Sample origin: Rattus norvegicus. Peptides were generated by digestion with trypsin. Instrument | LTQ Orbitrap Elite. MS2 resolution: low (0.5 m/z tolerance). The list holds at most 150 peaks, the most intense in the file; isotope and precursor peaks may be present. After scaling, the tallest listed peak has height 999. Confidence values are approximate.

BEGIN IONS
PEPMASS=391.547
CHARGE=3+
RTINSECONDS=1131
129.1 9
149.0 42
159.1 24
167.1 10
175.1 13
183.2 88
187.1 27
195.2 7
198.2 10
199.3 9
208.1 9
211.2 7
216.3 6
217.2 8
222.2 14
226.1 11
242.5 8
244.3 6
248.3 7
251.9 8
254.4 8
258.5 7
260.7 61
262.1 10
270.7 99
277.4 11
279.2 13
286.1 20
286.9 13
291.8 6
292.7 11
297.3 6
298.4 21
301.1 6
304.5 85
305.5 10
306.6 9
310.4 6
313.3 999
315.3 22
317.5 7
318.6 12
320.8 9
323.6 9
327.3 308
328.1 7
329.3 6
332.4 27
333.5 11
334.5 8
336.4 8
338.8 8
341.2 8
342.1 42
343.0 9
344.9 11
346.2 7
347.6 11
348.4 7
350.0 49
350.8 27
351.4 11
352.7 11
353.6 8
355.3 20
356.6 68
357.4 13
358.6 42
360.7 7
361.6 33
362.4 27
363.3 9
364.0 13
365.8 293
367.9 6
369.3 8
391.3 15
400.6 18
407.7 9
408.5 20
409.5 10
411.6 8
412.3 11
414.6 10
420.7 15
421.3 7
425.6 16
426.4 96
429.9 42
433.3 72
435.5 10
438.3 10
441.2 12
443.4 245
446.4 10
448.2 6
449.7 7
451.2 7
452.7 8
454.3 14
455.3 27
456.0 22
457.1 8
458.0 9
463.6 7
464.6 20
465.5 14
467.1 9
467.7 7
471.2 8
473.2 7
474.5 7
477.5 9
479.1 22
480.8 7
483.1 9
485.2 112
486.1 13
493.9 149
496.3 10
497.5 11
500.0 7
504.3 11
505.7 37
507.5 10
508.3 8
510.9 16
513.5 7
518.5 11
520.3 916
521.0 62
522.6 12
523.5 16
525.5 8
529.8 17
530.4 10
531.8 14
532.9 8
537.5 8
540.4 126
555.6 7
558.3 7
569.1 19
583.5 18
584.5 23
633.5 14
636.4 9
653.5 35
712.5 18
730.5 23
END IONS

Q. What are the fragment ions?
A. 260.7 = y4(2+) | 270.7 = b5(2+) | 315.3 = b3 | 327.3 = b6(2+) | 365.8 = y6(2+) | 426.4 = b4-NH3 or b8-H2O(2+) | 429.9 = y7(2+) | 433.3 = y3 | 443.4 = b4 | 520.3 = y4 | 540.4 = b5 | 653.5 = b6 | 730.5 = y6

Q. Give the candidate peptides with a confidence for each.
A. KSVQPISEER - 0.99

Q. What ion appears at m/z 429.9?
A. That's y7(2+) at m/z 429.9, in other words the last 7 residues (QPISEER), charge 2+.